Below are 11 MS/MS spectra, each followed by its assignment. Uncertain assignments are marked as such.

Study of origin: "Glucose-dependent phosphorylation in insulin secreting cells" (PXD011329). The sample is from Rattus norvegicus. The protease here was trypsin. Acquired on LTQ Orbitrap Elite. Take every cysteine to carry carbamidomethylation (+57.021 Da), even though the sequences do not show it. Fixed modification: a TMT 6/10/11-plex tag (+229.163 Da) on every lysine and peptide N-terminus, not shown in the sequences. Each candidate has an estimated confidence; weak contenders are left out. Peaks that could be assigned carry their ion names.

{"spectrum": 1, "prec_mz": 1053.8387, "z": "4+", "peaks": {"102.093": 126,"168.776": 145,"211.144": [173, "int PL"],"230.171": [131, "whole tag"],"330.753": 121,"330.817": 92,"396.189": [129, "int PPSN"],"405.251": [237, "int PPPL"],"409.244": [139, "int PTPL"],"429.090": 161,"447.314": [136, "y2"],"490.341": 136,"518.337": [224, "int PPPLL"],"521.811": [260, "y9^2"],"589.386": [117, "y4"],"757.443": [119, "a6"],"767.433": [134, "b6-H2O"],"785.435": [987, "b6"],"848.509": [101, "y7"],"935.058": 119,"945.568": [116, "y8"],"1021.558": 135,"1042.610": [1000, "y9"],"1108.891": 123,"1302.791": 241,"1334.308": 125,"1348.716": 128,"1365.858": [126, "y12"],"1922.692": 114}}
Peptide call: ASPATQPPPLLPPSNPGPDATVVGSAPTPLLPPSATAAAK (confidence 0.60)
Measured neutral mass: 4211.326 Da

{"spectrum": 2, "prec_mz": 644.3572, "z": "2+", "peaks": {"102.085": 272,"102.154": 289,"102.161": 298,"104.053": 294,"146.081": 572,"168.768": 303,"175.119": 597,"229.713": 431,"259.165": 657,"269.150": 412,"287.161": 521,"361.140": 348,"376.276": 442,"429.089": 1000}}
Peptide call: no confident match
Measured neutral mass: 1286.700 Da

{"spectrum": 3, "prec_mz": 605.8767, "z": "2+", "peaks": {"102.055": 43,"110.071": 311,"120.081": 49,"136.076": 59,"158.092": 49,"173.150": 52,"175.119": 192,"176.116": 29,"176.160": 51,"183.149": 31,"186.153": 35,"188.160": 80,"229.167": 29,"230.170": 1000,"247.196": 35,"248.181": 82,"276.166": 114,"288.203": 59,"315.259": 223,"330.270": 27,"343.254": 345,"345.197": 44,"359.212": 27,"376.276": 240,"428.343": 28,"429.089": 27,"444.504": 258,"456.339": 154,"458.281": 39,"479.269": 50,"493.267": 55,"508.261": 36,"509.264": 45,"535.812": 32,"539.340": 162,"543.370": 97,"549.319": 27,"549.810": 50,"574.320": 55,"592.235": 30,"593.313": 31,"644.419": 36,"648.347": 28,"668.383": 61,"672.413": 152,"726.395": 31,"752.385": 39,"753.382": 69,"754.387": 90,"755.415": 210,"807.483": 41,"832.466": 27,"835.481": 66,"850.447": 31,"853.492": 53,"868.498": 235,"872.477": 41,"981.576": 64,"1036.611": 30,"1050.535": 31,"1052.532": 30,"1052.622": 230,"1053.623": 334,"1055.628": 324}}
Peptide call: no reliable match
Measured neutral mass: 1209.739 Da

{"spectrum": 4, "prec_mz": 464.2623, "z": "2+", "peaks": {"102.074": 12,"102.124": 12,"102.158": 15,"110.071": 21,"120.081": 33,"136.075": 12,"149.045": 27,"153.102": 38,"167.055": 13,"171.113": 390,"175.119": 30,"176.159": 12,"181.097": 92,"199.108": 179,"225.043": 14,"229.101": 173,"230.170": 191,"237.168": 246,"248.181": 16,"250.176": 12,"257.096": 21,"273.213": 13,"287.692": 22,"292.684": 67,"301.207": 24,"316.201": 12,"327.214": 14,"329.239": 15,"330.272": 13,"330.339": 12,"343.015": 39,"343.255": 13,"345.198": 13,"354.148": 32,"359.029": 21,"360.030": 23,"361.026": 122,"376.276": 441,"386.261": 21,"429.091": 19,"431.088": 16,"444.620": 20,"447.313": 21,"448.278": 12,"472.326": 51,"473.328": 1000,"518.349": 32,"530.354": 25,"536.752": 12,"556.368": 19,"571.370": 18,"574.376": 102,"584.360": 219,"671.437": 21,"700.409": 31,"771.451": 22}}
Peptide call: unidentified
Measured neutral mass: 926.510 Da

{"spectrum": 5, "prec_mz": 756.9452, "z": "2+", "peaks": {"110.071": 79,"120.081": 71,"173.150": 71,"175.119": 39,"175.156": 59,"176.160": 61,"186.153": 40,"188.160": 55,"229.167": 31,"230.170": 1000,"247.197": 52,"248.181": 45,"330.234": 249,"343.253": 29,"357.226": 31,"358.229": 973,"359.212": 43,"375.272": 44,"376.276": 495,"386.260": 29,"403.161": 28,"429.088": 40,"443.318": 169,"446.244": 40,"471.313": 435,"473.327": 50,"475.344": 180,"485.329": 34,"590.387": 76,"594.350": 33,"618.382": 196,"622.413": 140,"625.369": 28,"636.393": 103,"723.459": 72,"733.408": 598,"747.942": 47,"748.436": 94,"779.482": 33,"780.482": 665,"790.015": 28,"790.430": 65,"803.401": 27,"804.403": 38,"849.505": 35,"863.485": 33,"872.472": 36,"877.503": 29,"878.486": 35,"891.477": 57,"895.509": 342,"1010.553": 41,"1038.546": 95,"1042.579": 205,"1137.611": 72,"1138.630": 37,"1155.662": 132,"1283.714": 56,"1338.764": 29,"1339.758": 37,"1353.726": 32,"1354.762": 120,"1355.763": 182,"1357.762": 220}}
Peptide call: not identified
Measured neutral mass: 1511.876 Da

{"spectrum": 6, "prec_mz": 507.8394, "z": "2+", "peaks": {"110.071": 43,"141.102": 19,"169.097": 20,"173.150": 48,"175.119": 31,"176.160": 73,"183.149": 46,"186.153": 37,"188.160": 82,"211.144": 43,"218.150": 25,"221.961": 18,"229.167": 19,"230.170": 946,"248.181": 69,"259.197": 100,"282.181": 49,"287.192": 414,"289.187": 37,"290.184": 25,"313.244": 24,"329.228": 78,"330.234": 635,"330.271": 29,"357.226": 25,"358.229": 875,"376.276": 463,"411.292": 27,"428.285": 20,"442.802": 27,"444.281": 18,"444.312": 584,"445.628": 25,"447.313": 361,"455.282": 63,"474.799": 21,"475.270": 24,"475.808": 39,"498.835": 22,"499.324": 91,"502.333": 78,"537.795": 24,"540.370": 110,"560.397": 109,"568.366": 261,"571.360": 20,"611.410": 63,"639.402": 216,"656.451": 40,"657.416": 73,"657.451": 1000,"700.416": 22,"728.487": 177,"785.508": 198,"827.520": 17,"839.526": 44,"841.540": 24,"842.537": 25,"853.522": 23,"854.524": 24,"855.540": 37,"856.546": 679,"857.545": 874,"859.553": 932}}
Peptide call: no peptide assigned
Measured neutral mass: 1013.664 Da

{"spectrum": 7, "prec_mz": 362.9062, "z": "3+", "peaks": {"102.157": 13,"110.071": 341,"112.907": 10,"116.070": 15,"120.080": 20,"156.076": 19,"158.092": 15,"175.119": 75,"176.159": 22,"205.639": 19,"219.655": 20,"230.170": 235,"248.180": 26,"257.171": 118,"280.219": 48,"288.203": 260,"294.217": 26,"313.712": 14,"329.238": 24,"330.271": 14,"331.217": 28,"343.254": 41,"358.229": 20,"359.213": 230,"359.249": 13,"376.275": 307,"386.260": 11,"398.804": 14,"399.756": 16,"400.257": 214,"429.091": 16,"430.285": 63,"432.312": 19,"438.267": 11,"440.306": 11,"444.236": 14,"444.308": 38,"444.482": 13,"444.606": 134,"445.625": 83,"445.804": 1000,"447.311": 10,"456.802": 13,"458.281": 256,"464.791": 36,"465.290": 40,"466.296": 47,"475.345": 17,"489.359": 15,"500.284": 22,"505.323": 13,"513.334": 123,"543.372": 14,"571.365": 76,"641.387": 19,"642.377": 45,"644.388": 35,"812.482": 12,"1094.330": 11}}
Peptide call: no reliable match
Measured neutral mass: 1085.697 Da

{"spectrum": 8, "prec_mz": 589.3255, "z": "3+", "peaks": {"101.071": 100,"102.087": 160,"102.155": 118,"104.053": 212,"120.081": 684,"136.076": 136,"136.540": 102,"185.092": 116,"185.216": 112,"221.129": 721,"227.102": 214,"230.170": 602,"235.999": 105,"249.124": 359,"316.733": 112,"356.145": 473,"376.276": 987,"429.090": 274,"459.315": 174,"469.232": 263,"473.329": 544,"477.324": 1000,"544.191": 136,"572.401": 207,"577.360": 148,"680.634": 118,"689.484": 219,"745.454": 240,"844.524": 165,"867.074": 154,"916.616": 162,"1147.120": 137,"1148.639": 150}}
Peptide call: no reliable match
Measured neutral mass: 1764.955 Da

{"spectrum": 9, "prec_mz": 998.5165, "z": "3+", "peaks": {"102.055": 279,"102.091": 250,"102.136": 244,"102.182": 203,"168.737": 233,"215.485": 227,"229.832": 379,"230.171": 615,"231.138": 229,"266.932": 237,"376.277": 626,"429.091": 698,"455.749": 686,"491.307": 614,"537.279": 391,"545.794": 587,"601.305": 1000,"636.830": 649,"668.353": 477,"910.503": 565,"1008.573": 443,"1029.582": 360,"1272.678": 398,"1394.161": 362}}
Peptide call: no reliable match
Measured neutral mass: 2992.528 Da

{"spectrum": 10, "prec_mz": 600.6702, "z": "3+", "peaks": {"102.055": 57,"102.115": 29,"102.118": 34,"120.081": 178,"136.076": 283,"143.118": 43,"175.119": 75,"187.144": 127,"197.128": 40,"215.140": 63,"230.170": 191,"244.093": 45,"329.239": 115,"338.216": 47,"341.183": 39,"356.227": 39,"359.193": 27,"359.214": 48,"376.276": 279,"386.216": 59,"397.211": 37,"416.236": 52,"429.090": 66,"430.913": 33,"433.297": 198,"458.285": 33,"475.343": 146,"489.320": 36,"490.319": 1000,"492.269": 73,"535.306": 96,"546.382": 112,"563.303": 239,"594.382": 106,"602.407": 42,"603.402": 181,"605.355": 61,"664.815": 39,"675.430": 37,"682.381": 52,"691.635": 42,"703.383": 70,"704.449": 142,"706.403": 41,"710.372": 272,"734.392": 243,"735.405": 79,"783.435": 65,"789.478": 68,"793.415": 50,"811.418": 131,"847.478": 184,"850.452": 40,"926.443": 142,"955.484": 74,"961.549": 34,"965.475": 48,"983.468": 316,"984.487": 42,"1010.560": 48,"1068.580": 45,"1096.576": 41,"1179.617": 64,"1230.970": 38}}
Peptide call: no reliable match
Measured neutral mass: 1798.989 Da

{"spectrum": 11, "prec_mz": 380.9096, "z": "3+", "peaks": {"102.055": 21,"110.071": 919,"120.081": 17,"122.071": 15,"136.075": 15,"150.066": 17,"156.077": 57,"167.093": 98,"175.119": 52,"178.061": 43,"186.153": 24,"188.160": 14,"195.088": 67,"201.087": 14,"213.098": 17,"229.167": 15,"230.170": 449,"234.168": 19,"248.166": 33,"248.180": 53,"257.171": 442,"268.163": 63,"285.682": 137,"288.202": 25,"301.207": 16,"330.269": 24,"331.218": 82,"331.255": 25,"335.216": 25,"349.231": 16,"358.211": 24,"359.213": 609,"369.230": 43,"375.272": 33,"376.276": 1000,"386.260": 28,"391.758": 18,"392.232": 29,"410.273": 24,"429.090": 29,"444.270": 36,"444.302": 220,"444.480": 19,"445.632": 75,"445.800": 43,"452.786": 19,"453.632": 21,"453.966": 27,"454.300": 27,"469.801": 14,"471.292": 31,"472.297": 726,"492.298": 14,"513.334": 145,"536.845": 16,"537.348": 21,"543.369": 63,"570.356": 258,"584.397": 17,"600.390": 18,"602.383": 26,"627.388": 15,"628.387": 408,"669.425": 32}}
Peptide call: unknown
Measured neutral mass: 1139.707 Da